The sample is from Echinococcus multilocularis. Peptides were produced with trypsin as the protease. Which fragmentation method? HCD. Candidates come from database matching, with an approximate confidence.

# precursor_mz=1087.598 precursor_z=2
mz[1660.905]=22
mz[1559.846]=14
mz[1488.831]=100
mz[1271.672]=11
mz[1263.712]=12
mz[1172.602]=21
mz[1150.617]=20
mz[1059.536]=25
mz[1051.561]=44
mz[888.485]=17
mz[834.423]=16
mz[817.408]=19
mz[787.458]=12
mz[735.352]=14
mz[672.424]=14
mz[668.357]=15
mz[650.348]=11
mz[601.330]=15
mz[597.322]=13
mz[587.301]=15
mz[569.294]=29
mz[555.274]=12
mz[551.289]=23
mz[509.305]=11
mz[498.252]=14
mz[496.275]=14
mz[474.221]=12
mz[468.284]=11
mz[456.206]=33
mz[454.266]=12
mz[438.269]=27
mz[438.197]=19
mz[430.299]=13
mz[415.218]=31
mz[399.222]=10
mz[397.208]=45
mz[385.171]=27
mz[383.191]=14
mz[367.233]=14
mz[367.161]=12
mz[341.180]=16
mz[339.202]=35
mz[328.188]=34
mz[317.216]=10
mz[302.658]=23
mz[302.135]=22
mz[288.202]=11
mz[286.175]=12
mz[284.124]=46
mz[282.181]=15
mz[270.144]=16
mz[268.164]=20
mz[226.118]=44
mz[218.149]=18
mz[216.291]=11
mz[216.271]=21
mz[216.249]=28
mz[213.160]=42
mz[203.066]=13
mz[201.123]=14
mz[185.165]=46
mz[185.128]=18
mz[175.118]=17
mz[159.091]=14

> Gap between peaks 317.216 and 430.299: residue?
The difference is 113.083, which corresponds to leucine or isoleucine (L/I), residue mass 113.084.

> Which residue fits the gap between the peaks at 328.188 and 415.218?
The gap amounts to 87.030; the matching residue is serine (S) at residue mass 87.032.

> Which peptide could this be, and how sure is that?
LVDSVTAPQLVYTDLELVAK
Estimated confidence: near certain, 99%

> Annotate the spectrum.
185.165 a2+ | 201.123 y2-NH3+ | 213.160 b2+ | 218.149 y2+ | 270.144 int(TAP) | 284.124 int(VDS-H2O) | 302.135 int(VDS) | 317.216 y3+ | 328.188 b3+ | 339.202 int(PQL) | 397.208 b4-H2O+ | 415.218 b4+ | 430.299 y4+ | 438.269 int(PQLV) | 496.275 b5-H2O+ | 597.322 b6-H2O+ | 601.330 int(PQLVY) | 668.357 b7-H2O+ | 672.424 y6+ | 787.458 y7+ | 888.485 y8+ | 1051.561 y9+ | 1150.617 y10+ | 1263.712 y11+ | 1488.831 y13+ | 1559.846 y14+ | 1660.905 y15+

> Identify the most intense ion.
The ion y13+ gives the peak at m/z 1488.831; it corresponds to the last 13 residues (PQLVYTDLELVAK), charge 1+.

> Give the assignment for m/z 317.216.
The peak at m/z 317.216 belongs to y3+, i.e. the last 3 residues (VAK), charge 1+.

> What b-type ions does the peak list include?
b2, b3 and b4.

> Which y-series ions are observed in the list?
y2, y3, y4, y6, y7, y8, y9, y10, y11, y13, y14 and y15.